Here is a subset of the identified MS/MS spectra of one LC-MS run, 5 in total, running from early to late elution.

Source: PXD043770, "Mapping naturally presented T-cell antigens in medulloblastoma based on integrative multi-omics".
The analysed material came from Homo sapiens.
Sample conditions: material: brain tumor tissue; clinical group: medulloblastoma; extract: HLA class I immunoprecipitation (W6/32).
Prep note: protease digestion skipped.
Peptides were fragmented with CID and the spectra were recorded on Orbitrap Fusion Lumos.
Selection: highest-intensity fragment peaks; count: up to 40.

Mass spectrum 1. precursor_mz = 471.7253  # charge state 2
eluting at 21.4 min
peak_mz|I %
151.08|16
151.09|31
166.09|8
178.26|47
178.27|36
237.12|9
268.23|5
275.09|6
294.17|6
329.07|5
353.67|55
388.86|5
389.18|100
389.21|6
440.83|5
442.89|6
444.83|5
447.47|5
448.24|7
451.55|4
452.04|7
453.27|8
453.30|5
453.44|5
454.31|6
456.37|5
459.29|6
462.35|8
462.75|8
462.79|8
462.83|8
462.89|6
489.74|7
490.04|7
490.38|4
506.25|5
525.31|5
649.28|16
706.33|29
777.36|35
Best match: RHPDEAAF, probability 0.98
PTMs: none
Annotated peaks:
m/z 166.09: y1
m/z 237.12: y2
m/z 294.17: b2
m/z 353.67: b6²⁺
m/z 389.18: b7²⁺
m/z 506.25: b4
m/z 649.28: y6
m/z 706.33: b6
m/z 777.36: b7

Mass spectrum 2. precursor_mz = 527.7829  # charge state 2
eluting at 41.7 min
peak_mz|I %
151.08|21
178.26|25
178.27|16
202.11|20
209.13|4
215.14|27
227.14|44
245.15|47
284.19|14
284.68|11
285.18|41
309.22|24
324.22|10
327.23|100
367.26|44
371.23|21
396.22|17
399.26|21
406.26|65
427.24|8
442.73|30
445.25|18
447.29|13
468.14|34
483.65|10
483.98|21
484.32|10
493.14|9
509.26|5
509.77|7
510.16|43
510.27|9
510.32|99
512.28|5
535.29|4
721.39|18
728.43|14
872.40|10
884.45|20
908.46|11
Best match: GIYSVM(ox)IQK, probability 0.90
PTMs: oxidation on M6
Annotated peaks:
m/z 371.23: y3-NH3
m/z 442.73: y7²⁺
m/z 535.29: y4
m/z 721.39: y6
m/z 884.45: y7
m/z 908.46: b8

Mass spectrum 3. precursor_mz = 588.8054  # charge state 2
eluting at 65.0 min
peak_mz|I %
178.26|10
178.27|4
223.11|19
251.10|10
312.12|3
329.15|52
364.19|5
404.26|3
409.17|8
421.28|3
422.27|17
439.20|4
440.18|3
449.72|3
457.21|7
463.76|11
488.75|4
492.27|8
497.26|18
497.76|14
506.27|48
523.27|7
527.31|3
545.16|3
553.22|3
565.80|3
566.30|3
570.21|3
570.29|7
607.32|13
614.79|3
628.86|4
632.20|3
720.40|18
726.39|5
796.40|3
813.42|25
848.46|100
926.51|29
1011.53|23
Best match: SYLSRLQYF, probability 0.99
PTMs: none
Annotated peaks:
m/z 223.11: a2
m/z 251.10: b2
m/z 329.15: y2
m/z 364.19: b3
m/z 439.20: y3-H2O
m/z 440.18: y3-NH3
m/z 457.21: y3
m/z 463.76: y7²⁺
m/z 497.26: b8-H2O²⁺
m/z 497.76: b8-NH3²⁺
m/z 506.27: b8²⁺
m/z 570.29: y4
m/z 607.32: b5
m/z 720.40: b6
m/z 726.39: y5
m/z 796.40: y6-NH3
m/z 813.42: y6
m/z 848.46: b7
m/z 926.51: y7
m/z 1011.53: b8

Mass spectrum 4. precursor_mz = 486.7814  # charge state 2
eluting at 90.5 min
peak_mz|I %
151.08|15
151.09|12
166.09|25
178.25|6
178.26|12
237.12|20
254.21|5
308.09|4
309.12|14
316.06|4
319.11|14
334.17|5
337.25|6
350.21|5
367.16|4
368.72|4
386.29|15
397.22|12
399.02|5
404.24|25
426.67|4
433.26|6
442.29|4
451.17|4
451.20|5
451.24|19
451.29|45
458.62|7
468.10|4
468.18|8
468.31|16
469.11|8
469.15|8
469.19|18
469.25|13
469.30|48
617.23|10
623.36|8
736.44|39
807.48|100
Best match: LPAPPFIAF, probability 0.90
PTMs: none
Annotated peaks:
m/z 166.09: y1
m/z 237.12: y2
m/z 350.21: y3
m/z 623.36: b6
m/z 736.44: b7
m/z 807.48: b8

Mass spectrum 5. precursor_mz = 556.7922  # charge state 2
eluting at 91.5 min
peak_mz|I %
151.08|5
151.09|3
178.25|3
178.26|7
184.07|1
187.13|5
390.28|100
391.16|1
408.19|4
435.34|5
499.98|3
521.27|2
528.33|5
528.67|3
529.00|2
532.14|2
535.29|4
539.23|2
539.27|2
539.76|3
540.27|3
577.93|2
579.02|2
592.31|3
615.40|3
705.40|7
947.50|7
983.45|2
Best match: FPSLFINQF, probability 0.90
PTMs: none
Annotated peaks:
m/z 391.16: y3-NH3
m/z 408.19: y3
m/z 521.27: y4
m/z 592.31: b5
m/z 705.40: b6
m/z 947.50: b8